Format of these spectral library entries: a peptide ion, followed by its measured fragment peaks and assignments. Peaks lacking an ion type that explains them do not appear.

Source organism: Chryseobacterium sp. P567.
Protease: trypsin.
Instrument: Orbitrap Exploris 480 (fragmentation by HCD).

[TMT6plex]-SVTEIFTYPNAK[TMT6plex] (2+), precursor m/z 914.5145
120.081 = 26 <F immonium>
136.076 = 59 <Y immonium>
212.103 = 37 <int(PN)>
230.170 = 624 <whole tag>
283.140 = 25 <int(PNA)>
289.207 = 76 <a1>
317.202 = 324 <b1>
376.276 = 286 <y1>
388.276 = 122 <a2>
398.259 = 28 <b2-H2O>
416.271 = 252 <b2>
447.313 = 151 <y2>
489.323 = 37 <a3>
517.318 = 163 <b3>
561.355 = 52 <y3>
618.366 = 131 <a4>
628.349 = 54 <b4-H2O>
641.382 = 35 <y4-NH3>
646.361 = 667 <b4>
658.408 = 999 <y4>
731.450 = 73 <a5>
759.444 = 383 <b5>
821.471 = 209 <y5>
878.517 = 41 <a6>
906.511 = 334 <b6>
922.519 = 180 <y6>
989.550 = 129 <b7-H2O>
990.554 = 138 <b7-H2O isotope>
1007.561 = 193 <b7>
1008.563 = 236 <b7 isotope>
1069.587 = 184 <y7>
1142.633 = 41 <a8>
1152.611 = 93 <b8-H2O>
1170.626 = 63 <b8>
1182.673 = 55 <y8>
1311.714 = 30 <y9>
1412.768 = 32 <y10>
Certainty: 99%

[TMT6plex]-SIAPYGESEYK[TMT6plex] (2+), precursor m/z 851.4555
169.097 = 70 <int(AP)>
230.170 = 999 <whole tag>
233.128 = 74 <int(PY-CO)>
261.124 = 65 <int(PY)>
289.207 = 88 <a1>
317.202 = 470 <b1>
376.276 = 494 <y1>
402.290 = 236 <a2>
412.277 = 51 <b2-H2O>
430.286 = 584 <b2>
473.328 = 123 <a3>
501.323 = 733 <b3>
539.340 = 287 <y2>
601.297 = 52 <y8^2>
668.381 = 100 <y3>
733.442 = 66 <a5>
755.410 = 275 <y4>
761.439 = 136 <b5>
842.461 = 193 <p-H2O^2>
884.450 = 54 <y5>
941.476 = 208 <y6>
947.507 = 94 <b7>
1104.539 = 130 <y7>
1163.580 = 95 <b9>
1183.585 = 55 <y8-H2O>
1201.594 = 851 <y8>
1272.633 = 297 <y9>
1385.712 = 93 <y10>
Certainty: 99%

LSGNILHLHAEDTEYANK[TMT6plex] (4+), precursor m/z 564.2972
110.071 = 139 <H immonium>
136.076 = 999 <Y immonium>
173.128 = 75 <a2>
201.087 = 22 <int(AE)>
201.123 = 79 <b2>
207.113 = 47 <int(YA-CO)>
230.170 = 213 <whole tag>
235.108 = 27 <int(YA)>
240.134 = 25 <b3-H2O>
251.150 = 27 <int(LH)>
259.104 = 50 <int(SGN)>
285.155 = 24 <int(GNI)>
344.192 = 26 <a4>
372.188 = 69 <b4>
376.276 = 311 <y1>
457.275 = 37 <a5>
473.292 = 118 <y2-NH3>
485.272 = 41 <b5>
490.318 = 618 <y2>
544.328 = 56 <y3-NH3>
561.355 = 300 <y3>
593.322 = 44 <b11^2>
650.836 = 82 <b12^2>
692.355 = 103 <b13-H2O^2>
701.364 = 64 <b13^2>
724.418 = 67 <y4>
735.418 = 41 <b7>
756.873 = 40 <b14-H2O^2>
765.880 = 50 <b14^2>
766.382 = 52 <b14^2 isotope>
848.496 = 37 <b8>
985.557 = 35 <b9>
Certainty: 99%

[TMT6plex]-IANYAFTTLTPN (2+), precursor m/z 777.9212
120.081 = 288 <F immonium>
133.061 = 84 <y1>
136.076 = 77 <Y immonium>
171.113 = 28 <int(TP-CO)>
187.144 = 27 <int(TL-CO)>
199.107 = 32 <int(TP)>
213.087 = 143 <y2-NH3>
215.139 = 55 <int(TL)>
230.113 = 999 <y2>
230.170 = 128 <whole tag>
298.177 = 17 <int(TTL-H2O)>
315.259 = 45 <a1>
316.186 = 32 <int(TTL)>
331.161 = 96 <y3>
343.254 = 89 <b1>
414.291 = 63 <b2>
528.334 = 193 <b3>
663.404 = 71 <a4>
691.397 = 345 <b4>
734.438 = 52 <a5>
745.404 = 13 <b5-NH3>
762.434 = 659 <b5>
881.507 = 63 <a6>
909.501 = 278 <b6>
982.556 = 22 <a7>
992.539 = 65 <b7-H2O>
1010.549 = 159 <b7>
1083.603 = 28 <a8>
1093.587 = 198 <b8-H2O>
1111.598 = 132 <b8>
1196.686 = 28 <a9>
1206.671 = 52 <b9-H2O>
1224.681 = 53 <b9>
1307.718 = 13 <b10-H2O>
1325.729 = 36 <b10>
Certainty: 99%

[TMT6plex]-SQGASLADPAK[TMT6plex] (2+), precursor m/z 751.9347
159.076 = 31 <int(AS)>
187.071 = 32 <int(AD)>
216.098 = 25 <int(GAS)>
230.170 = 273 <whole tag>
289.207 = 21 <a1>
317.202 = 89 <b1>
376.276 = 219 <y1>
417.266 = 28 <a2>
445.260 = 59 <b2>
447.313 = 19 <y2>
502.281 = 54 <b3>
544.366 = 999 <y3>
545.322 = 34 <a4>
573.320 = 88 <b4>
632.353 = 18 <a5>
659.393 = 76 <y4>
660.349 = 101 <b5>
730.427 = 61 <y5>
742.927 = 48 <p-H2O^2>
745.440 = 37 <a6>
755.425 = 19 <b6-H2O>
773.433 = 110 <b6>
843.512 = 28 <y6>
844.472 = 90 <b7>
930.546 = 36 <y7>
941.485 = 28 <b8-H2O>
942.467 = 20 <b8-NH3>
959.498 = 708 <b8>
1058.604 = 45 <y9>
1127.585 = 17 <b10>
1186.654 = 21 <y10>
Certainty: 99%

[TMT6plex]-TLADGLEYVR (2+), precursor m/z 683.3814
112.087 = 27 <R-NH3 immonium>
136.075 = 366 <Y immonium>
158.092 = 83 <y1-NH3>
171.113 = 22 <int(GL)>
175.119 = 505 <y1>
230.170 = 388 <whole tag>
235.144 = 70 <int(YV-CO)>
257.161 = 117 <y2-NH3>
263.139 = 41 <int(YV)>
274.187 = 58 <y2>
293.113 = 18 <int(EY)>
300.155 = 36 <int(LAD)>
303.223 = 105 <a1>
331.218 = 253 <b1>
416.306 = 40 <a2>
420.224 = 85 <y3-NH3>
437.250 = 214 <y3>
444.301 = 158 <b2>
463.219 = 19 <int(GLEY)>
487.344 = 19 <a3>
515.339 = 109 <b3>
566.293 = 31 <y4>
630.365 = 528 <b4>
661.368 = 90 <y5-H2O>
674.377 = 136 <p-H2O^2>
687.387 = 273 <b5>
736.398 = 999 <y6>
772.475 = 69 <a6>
800.470 = 253 <b6>
834.396 = 26 <y7-NH3>
851.424 = 92 <y7>
901.516 = 54 <a7>
922.458 = 194 <y8>
929.512 = 634 <b7>
1035.544 = 253 <y9>
1064.581 = 53 <a8>
1092.575 = 238 <b8>
Certainty: 99%